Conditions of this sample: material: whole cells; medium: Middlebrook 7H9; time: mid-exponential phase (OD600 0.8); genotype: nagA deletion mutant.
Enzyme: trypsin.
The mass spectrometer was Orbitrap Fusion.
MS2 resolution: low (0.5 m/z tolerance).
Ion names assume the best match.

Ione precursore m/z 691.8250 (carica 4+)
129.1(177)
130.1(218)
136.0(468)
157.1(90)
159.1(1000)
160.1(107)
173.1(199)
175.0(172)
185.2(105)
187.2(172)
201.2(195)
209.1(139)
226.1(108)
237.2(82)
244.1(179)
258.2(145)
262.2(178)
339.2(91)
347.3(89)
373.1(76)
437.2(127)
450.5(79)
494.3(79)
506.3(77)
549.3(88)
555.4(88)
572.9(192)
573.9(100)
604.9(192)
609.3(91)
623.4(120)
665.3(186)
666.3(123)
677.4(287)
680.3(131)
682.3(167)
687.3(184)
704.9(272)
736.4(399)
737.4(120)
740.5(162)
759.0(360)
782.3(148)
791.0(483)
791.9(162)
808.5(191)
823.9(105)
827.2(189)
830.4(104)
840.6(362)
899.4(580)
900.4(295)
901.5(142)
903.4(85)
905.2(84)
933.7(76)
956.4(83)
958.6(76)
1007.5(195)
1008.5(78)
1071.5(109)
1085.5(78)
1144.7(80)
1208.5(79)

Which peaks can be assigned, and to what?
imm. W at 159.1, b8 at 899.4, y15++ at 791.0, imm. Y at 136.0, b7 at 736.4, y16++ or b23+++ at 840.6, b8 isotope at 900.4, y13++ at 704.9, y11++ at 604.9, b6 at 665.3, precursor-H2O++++ at 687.3, y1 at 175.0, y6 at 682.3, y14++ at 740.5, a2 at 209.1, b4 at 437.2, b7 isotope at 737.4, y10 at 1071.5, y1-H2O at 157.1, y3 at 347.3, b2 at 237.2, y4 at 494.3, y11 at 1208.5, b8++ at 450.5, y17++ at 933.7

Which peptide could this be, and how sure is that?
#1 HVEAIDAYWVTAAEHGM(ox)NASTFTAR	secure

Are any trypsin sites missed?
No, none.

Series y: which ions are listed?
y1, y3, y4, y6, y10, y11, y13, y14, y15 and y17.

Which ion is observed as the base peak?
The ion at m/z 159.1 is imm. W, corresponding to the immonium ion of tryptophan.